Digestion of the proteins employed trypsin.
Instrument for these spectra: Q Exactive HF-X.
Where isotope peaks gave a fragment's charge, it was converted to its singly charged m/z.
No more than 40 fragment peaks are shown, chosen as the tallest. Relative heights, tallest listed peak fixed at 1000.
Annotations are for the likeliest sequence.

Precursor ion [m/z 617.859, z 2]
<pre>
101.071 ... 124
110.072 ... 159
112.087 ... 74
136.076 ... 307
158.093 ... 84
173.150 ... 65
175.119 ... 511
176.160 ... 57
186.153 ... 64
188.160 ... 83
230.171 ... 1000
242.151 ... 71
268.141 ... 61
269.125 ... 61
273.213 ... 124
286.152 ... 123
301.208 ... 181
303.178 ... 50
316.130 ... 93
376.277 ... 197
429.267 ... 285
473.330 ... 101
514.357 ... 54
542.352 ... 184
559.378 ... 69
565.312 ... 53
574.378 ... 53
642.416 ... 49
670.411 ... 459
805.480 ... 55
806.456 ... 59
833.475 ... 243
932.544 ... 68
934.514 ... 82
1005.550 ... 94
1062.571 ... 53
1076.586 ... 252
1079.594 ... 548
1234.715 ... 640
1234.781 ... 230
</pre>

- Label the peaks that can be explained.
  101.071,immonium Q
112.087,immonium R-NH3
136.076,immonium Y
158.093,y1-NH3
175.119,y1
230.171,intact tag
242.151,int. QL
273.213,a1
286.152,y2-NH3
301.208,b1
303.178,y2
429.267,b2
514.357,a3
542.352,b3
565.312,y4
642.416,a4
670.411,b4
805.480,a5
806.456,y6
833.475,b5
932.544,b6
934.514,y7
1234.715,parent

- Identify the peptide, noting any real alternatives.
  [TMT6plex]-AQLQYVQR
Certainty: 99%